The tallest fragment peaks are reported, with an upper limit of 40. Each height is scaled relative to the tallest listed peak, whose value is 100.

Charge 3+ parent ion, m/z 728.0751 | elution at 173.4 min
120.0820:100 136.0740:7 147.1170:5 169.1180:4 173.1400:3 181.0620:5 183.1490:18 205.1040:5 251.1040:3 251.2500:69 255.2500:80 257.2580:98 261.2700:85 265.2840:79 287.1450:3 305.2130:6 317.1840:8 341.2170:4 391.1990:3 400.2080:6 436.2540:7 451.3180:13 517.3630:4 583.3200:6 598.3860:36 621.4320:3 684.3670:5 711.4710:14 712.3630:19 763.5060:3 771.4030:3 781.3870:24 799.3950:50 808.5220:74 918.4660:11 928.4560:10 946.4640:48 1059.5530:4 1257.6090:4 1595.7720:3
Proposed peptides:
  (tmtpro)-MFESFIESVPLFK(tmtpro) (very strong)
Molecular formula: C92[13C]14H162N16[15N]4O26S; Theoretical neutral mass: 2181.2041 Da; Precursor error: -0.3 ppm; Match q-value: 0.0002; Stretches of unproven order: E7-V9
Fragment annotation: 120.08 imm(F), 305.21 tag ion, 436.25 b1, 451.32 y1, 583.32 b2, 598.39 y2, 684.37 a3, 711.47 y3, 712.36 b3, 771.40 a4, 781.39 b4-H2O, 799.40 b4, 808.52 y4, 918.47 a5, 928.46 b5-H2O, 946.46 b5, 1059.55 b6, 1257.61 b8-H2O

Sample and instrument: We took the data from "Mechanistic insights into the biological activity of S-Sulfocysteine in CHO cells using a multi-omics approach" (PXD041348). The sample material stems from Cricetulus griseus. Sample details: run type: fraction series; strain: CHO-K1 GS; material: cells; extract: tryptic peptides, high pH reversed-phase fraction; fraction: fraction 4. The proteins had been digested by trypsin. For these measurements the instrument was timsTOF Pro.